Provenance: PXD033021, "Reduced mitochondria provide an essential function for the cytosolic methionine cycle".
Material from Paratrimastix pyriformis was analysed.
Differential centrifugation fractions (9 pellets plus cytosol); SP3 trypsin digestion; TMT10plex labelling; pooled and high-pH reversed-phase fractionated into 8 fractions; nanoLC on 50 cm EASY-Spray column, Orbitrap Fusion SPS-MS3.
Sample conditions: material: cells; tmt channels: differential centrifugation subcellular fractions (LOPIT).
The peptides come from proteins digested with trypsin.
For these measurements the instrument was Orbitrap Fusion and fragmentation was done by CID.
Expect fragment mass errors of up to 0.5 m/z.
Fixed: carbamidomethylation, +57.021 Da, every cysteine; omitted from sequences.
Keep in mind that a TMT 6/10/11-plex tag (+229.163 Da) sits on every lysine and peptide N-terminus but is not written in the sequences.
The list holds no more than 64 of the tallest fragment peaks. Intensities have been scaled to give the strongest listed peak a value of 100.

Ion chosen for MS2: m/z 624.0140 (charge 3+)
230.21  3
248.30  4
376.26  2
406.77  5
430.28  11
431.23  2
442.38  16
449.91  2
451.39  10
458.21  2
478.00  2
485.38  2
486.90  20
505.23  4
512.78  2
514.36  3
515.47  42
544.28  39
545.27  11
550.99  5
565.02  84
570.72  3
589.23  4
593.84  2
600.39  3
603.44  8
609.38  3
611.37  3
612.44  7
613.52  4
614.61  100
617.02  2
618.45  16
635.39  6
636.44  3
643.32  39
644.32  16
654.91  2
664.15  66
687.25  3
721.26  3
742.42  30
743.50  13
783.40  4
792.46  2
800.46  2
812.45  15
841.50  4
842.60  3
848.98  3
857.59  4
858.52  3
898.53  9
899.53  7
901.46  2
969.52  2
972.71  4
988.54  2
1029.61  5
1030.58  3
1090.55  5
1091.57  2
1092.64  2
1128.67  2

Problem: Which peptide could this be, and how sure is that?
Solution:
#1 VAAEETAAGVVVNPASR (99%)

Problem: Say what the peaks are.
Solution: 430.28 -> y4 | 431.23 -> y4 isotope | 451.39 -> b7++ | 485.38 -> y10++ | 486.90 -> b8++ | 515.47 -> b9++ | 544.28 -> y5 | 545.27 -> y5 isotope | 565.02 -> b10++ | 600.39 -> b4 | 614.61 -> b11++ | 618.45 -> precursor-H2O+++ | 643.32 -> y6 | 644.32 -> y6 isotope | 654.91 -> b12-H2O++ | 664.15 -> b12++ | 742.42 -> y7 | 743.50 -> y7 isotope | 812.45 -> b6-H2O | 841.50 -> y8 | 842.60 -> y8 isotope | 898.53 -> y9 | 899.53 -> y9 isotope | 901.46 -> b7 | 969.52 -> y10 | 1029.61 -> b9 | 1030.58 -> b9 isotope | 1128.67 -> b10

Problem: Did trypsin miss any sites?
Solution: Missed sites: 0.

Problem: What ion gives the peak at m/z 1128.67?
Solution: That peak, m/z 1128.67, is b10: the first 10 residues (VAAEETAAGV), charge 1+.

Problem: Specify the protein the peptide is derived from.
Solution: Nodal modulator 3 (PAPYR_3891, A0ABQ8UQM5), residues 448 to 464.